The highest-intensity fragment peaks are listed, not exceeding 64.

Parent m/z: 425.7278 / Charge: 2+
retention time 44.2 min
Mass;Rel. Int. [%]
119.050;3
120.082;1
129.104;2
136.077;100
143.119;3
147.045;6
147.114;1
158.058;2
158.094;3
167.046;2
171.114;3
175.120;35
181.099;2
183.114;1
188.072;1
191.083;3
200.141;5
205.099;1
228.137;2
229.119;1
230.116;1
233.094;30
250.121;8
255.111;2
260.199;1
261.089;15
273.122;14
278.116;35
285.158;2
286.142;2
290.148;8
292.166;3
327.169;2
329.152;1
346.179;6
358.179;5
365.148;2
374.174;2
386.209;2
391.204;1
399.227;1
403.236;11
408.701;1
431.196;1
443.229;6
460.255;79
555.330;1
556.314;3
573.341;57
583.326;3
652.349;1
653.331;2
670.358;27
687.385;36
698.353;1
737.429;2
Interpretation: YNIGIDR (prob. 99%)
Mass error: +7.7 ppm
Explained intensity: 84%
Cleavages seen: 6 of 6
Order taken from the database: none
Peak assignments:
175.12	y(1)
290.15	y(2)
403.24	y(3)
460.26	y(4)
573.34	y(5)
687.39	y(6)
278.12	b(2)
391.20	b(3)
158.09	y(1)-NH3
273.12	y(2)-NH3
386.21	y(3)-NH3
443.23	y(4)-NH3
555.33	y(5)-H2O
556.31	y(5)-NH3
670.36	y(6)-NH3
261.09	b(2)-NH3
374.17	b(3)-NH3
431.20	b(4)-NH3
250.12	a(2)
143.12	int. IG-CO
171.11	int. IG
200.14	int. NI-CO
228.14	int. NI
229.12	int. ID
285.16	int. NIG
286.14	int. GID
399.23	int. IGID
136.08	imm(Y)

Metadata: Protein digestion was performed with trypsin. Instrument and fragmentation method: Orbitrap Fusion Lumos, HCD.